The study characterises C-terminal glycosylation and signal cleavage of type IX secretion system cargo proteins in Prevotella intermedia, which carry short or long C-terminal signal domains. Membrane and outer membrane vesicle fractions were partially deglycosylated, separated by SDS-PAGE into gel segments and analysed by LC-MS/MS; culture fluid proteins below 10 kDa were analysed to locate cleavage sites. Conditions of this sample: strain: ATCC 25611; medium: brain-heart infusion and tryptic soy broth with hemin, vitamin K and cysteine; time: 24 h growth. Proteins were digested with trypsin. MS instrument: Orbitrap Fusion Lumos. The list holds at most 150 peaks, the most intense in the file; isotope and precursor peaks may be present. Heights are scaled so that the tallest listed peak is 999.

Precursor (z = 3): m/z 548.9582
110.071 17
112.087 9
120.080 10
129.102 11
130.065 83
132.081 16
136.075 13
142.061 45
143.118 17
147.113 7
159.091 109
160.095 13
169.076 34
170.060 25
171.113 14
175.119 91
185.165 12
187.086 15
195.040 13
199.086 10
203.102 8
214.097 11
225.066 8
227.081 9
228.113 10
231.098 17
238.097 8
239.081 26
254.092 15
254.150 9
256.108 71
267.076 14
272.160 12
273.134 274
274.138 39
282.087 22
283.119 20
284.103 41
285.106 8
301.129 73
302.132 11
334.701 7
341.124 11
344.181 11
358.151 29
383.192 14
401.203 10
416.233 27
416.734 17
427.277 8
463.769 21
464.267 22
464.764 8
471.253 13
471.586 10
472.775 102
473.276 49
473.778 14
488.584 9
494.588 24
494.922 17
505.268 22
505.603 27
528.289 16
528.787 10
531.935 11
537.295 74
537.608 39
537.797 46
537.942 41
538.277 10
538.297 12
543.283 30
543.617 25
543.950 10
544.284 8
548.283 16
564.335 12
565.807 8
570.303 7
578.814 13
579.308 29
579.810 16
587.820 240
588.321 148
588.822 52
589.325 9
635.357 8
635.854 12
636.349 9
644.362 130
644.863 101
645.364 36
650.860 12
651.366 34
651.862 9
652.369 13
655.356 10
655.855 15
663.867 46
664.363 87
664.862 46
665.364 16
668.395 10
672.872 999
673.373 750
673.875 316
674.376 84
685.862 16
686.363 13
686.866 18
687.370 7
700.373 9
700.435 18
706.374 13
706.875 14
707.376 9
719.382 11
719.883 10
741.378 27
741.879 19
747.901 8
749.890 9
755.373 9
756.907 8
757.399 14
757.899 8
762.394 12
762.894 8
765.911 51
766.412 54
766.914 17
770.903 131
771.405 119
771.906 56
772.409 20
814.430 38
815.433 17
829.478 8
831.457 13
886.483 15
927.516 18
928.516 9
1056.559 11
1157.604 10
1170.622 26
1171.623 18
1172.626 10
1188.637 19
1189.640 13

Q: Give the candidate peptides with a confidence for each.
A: NWGLTELYSHLRR - 99%

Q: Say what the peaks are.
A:
- y1+, 175.119
- y5+, 668.395
- y5++, 334.701
- y6+, 831.457
- y6++, 416.233
- y7++, 472.775
- y8++, 537.295
- y9++, 587.820
- y10++, 644.362
- y11++, 672.872
- y12++, 765.911
- b2+, 301.129
- b3+, 358.151
- y3-NH3+, 427.277
- y4-NH3+, 564.335
- y5-NH3+, 651.366
- y6-NH3+, 814.430
- y7-NH3+, 927.516
- y7-H2O++, 463.769
- y8-NH3+, 1056.559
- y8-H2O++, 528.289
- y9-NH3+, 1157.604
- y9-H2O++, 578.814
- y9-NH3++, 579.308
- y10-H2O++, 635.357
- y10-NH3++, 635.854
- y11-H2O++, 663.867
- y11-NH3++, 664.363
- y12-H2O++, 756.907
- y12-NH3++, 757.399
- b2-H2O+, 283.119
- b2-NH3+, 284.103
- b3-NH3+, 341.124
- a2+, 273.134
- precursor-NH3+++, 543.283
- int(GL-CO), 143.118
- int(GL), 171.113
- int(TE-CO), 203.102
- int(TE), 231.098
- int(GLT-H2O), 254.150
- int(GLT), 272.160
- int(LTE), 344.181
- int(GLTE), 401.203
- imm(H), 110.071
- imm(R-NH3), 112.087
- imm(Y), 136.075
- imm(W), 159.091
- imm(W) isotope, 160.095
- a2+ isotope, 274.138
- b2-NH3+ isotope, 285.106
- b2+ isotope, 302.132
- y6++ isotope, 416.734
- y7-H2O++ isotope, 464.267
- y7-H2O++ 2nd isotope, 464.764
- y7++ isotope, 473.276
- y7++ 2nd isotope, 473.778
- y8-H2O++ isotope, 528.787
- y8++ isotope, 537.797
- y8++ 2nd isotope, 538.297
- precursor-NH3+++ isotope, 543.617
- precursor-NH3+++ 2nd isotope, 543.950
- precursor-NH3+++ 3rd isotope, 544.284
- y9-NH3++ isotope, 579.810
- y9++ isotope, 588.321
- y9++ 2nd isotope, 588.822
- y9++ 3rd isotope, 589.325
- y10-NH3++ isotope, 636.349
- y10++ isotope, 644.863
- y10++ 2nd isotope, 645.364
- y5-NH3+ isotope, 652.369
- y11-NH3++ isotope, 664.862
- y11-NH3++ 2nd isotope, 665.364
- y11++ isotope, 673.373
- y11++ 2nd isotope, 673.875
- y11++ 3rd isotope, 674.376
- y12-NH3++ isotope, 757.899
- y12++ isotope, 766.412
- y12++ 2nd isotope, 766.914
- y6-NH3+ isotope, 815.433
- y7-NH3+ isotope, 928.516

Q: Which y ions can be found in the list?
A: y1, y5, y6, y7, y8, y9, y10, y11 and y12.

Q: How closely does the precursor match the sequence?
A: With a calculated m/z of 548.9584, the error comes to -0.3 ppm.

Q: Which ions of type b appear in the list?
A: b2 and b3.

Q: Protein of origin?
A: DNA mimic protein DMP19 C-terminal domain-containing protein (CTM58_13315, A0A2M8TPX7), residues 91 to 103; the same sequence is also encoded elsewhere (other genes: 5).